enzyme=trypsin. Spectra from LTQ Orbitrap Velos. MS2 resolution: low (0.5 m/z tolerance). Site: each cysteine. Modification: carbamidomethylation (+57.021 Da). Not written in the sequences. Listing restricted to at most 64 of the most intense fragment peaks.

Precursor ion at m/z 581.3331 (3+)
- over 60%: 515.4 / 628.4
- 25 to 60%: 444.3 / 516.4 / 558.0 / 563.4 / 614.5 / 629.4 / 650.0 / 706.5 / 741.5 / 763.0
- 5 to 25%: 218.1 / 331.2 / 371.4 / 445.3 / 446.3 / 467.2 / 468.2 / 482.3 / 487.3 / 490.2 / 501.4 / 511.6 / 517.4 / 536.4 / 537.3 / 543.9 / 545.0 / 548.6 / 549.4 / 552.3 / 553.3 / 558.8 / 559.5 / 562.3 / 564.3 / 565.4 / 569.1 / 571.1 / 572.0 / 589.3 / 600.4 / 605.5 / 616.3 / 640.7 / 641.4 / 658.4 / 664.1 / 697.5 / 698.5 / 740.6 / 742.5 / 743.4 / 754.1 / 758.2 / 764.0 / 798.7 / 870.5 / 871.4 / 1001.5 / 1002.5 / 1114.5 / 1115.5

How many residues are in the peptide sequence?
Residue count: 16.

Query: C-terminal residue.
Lysine [K].

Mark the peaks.
218.1: y(2) +AK; 331.2: y(3) +L; 515.4: y(5) +AL; 628.4: y(6) +L; 741.5: y(7) +L; 371.4: y(7)++; 870.5: y(8) +E; 1001.5: b(9); 501.4: b(9)++; 706.5: b(13)++; 763.0: b(14)++ +L; 798.7: b(15)++ +A; 697.5: b(13)-H2O++; 754.1: b(14)-H2O++; 487.3: a(5); 600.4: a(6); 444.3: b(4) or y(4); 558.0: y(10)++ or b(10)++; 605.5: b(11)-H2O++ or y(11)-H2O++; 614.5: y(11)++ or b(11)++; 650.0: b(12)++ or y(12)++; 1114.5: b(10) or y(10); 516.4: y(5) isotope; 629.4: y(6) isotope; 742.5: y(7) isotope; 1002.5: b(9) isotope

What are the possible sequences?
DKISALDEELLALLAK (almost certain, 99%)